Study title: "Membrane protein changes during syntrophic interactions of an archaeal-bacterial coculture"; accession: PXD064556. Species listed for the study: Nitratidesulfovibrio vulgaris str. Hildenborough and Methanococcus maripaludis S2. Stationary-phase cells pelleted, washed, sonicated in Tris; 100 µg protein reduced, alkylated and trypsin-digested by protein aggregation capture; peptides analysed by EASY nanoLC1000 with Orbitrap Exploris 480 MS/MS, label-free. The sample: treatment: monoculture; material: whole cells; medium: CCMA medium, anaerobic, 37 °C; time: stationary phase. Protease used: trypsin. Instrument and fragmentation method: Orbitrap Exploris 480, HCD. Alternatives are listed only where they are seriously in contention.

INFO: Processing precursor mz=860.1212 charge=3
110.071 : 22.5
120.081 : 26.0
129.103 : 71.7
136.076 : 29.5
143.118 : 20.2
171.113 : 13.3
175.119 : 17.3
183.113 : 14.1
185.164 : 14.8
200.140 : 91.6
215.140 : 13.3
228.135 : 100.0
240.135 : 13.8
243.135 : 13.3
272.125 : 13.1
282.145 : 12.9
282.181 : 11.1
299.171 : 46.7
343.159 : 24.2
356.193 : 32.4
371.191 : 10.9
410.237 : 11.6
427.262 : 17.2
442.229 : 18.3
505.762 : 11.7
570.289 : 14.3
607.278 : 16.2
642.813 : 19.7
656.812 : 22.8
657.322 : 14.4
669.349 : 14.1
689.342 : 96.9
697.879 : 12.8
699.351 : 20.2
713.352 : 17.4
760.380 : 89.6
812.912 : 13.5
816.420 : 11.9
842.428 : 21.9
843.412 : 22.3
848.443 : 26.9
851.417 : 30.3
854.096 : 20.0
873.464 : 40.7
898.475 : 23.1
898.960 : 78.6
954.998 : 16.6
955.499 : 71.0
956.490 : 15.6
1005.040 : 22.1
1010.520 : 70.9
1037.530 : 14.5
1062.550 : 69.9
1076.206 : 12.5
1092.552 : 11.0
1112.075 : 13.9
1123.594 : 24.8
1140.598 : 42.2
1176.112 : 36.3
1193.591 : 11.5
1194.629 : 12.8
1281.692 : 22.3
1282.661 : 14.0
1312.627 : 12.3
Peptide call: NLAGVDVITAN[+0.9840]DLSAIHIAPGTMAGR
Estimated probability: 0.95
Mods: deamidation on N11; Explained intensity: 66%; Measured neutral mass: 2577.342 Da; Order taken from the database: N1-L2, N11-D12, P20-G25
Assignments:
175.119 y_1+
689.342 y_7+
760.380 y_8+
873.464 y_9+
1010.520 y_10+
505.762 y_10++
1123.594 y_11+
1194.629 y_12+
1281.692 y_13+
697.879 y_14++
812.912 y_16++
848.443 y_17++
898.960 y_18++
955.499 y_19++
1005.040 y_20++
1062.550 y_21++
1112.075 y_22++
1140.598 y_23++
1176.112 y_24++
228.135 b_2+
299.171 b_3+
356.193 b_4+
570.289 b_6+
669.349 b_7+
282.145 b_3-NH3+
1193.591 b_25-H2O++
200.140 a_2+
854.096 p-H2O+++
215.140 internal IT
272.125 internal GVD
282.181 internal IAP
371.191 internal GVDV
110.071 imm(H)